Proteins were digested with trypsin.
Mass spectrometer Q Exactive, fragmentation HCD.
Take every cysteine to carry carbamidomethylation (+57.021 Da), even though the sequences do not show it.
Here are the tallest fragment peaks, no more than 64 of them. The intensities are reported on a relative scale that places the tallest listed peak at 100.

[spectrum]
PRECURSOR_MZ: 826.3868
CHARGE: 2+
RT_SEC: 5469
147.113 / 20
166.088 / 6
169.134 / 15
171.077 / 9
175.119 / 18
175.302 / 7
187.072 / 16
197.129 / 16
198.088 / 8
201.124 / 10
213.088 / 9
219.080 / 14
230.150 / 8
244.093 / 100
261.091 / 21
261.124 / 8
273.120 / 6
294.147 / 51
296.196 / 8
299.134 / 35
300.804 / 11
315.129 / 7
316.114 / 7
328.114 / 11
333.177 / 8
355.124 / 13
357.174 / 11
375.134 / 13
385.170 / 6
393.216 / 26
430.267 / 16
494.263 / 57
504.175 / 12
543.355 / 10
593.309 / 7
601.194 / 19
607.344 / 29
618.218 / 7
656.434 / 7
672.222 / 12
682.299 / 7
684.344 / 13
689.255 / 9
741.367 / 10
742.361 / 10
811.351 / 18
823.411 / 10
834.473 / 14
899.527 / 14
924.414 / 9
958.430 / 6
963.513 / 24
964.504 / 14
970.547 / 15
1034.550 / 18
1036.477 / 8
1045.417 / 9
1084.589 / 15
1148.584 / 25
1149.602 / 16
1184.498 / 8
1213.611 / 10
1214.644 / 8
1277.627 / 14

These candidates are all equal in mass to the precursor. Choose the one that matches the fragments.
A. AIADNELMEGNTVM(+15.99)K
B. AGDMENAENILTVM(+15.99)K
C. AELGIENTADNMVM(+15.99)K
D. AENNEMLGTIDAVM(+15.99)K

AGDMENAENILTVM(+15.99)K, listed as B. b and y ions matched in the spectrum: 4 for A, 16 for B, 3 for C and 6 for D.

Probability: 99%
Matched peaks: y1 = 147.113; int(TV) = 201.124; y2-CH4SO = 230.150; b3 = 244.093; int(ME) = 261.091; y2 = 294.147; int(ENA) = 315.129; int(ENI) = 357.174; b4 = 375.134; y3 = 393.216; y4-CH4SO = 430.267; y4 = 494.263; b5 = 504.175; b6-NH3 = 601.194; y5 = 607.344; b6 = 618.218; y6-CH4SO = 656.434; b7-NH3 = 672.222; b7 = 689.255; y7 = 834.473; y8 = 963.513; y9 = 1034.550; b10 = 1045.417; y10 = 1148.584; y11 = 1277.627